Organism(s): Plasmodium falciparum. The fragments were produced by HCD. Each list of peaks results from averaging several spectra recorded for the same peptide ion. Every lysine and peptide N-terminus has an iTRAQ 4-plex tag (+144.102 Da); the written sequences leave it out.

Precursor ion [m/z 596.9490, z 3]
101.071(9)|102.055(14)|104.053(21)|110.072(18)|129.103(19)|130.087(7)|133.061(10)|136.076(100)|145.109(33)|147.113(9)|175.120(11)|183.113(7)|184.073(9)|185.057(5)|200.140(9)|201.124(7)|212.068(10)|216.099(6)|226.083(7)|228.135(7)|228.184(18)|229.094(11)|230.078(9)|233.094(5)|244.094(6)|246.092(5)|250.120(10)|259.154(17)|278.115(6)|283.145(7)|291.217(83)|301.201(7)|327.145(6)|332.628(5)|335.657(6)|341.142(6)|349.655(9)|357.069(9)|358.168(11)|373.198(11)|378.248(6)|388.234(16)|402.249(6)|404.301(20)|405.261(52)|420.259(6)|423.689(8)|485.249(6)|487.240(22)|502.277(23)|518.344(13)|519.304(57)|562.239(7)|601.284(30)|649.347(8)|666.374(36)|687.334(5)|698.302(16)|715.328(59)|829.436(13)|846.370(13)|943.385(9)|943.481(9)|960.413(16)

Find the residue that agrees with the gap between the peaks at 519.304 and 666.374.
Gap 147.070: phenylalanine (F), residue mass 147.068.

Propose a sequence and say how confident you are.
1. NNNNNMNYFNNK [very strong]

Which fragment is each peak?
imm(M) 104.053 | imm(Y) 136.076 | whole tag 145.109 | int NN 229.094 | int NM 246.092 | int NY-CO 250.120 | b1 259.154 | int NY 278.115 | y1 291.217 | b2 373.198 | y2-NH3 388.234 | y2 405.261 | b3 487.240 | y3-NH3 502.277 | y3 519.304 | b4 601.284 | y4-NH3 649.347 | y4 666.374 | a5 687.334 | b5-NH3 698.302 | b5 715.328 | y5 829.436 | b6 846.370 | b7-NH3 943.385 | y6 943.481 | b7 960.413

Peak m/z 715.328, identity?
That peak, m/z 715.328, is b5: the first 5 residues (NNNNN), charge 1+.

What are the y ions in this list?
y1, y2, y3, y4, y5 and y6.

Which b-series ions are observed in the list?
b1, b2, b3, b4, b5, b6 and b7.